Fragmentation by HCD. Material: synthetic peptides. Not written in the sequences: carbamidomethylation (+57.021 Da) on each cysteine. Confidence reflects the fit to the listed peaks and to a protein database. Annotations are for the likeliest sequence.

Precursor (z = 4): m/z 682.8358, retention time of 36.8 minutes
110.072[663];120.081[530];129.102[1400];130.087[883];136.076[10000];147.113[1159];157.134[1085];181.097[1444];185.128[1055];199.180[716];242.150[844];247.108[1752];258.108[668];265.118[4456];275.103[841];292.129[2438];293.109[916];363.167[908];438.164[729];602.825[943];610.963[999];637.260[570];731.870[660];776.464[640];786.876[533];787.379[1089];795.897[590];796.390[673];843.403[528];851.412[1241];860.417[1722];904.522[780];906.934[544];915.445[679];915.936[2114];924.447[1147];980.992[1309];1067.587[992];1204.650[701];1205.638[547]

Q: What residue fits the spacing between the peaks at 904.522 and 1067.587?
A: The separation is 163.065, consistent with tyrosine (Y) at residue mass 163.063.

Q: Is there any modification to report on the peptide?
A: No, there is none to report.

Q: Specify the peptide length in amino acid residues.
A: A total of 22 residues.

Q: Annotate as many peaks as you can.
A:
| m/z | ion |
|---|---|
| 110.072 | imm(H) |
| 129.102 | y1-H2O |
| 130.087 | y1-NH3 |
| 136.076 | imm(Y) |
| 147.113 | y1 |
| 157.134 | AL-CO internal |
| 185.128 | AL internal |
| 242.150 | LQ internal |
| 258.108 | QE internal |
| 265.118 | a2 |
| 275.103 | b2-H2O |
| 292.129 | YQ internal |
| 363.167 | YQA internal |
| 438.164 | b3-H2O |
| 602.825 | y10^2 |
| 637.260 | b5-H2O |
| 731.870 | y12^2 |
| 776.464 | y7 |
| 787.379 | y13-NH3^2 |
| 795.897 | y13^2 |
| 851.412 | y14-H2O^2 |
| 860.417 | y14^2 |
| 904.522 | y8 |
| 915.445 | y15-H2O^2 |
| 915.936 | y15-NH3^2 |
| 924.447 | y15^2 |
| 980.992 | y16^2 |
| 1067.587 | y9 |
| 1204.650 | y10 |

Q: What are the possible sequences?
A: EYYQALLQEQEEHYQTRATSLK [very strong]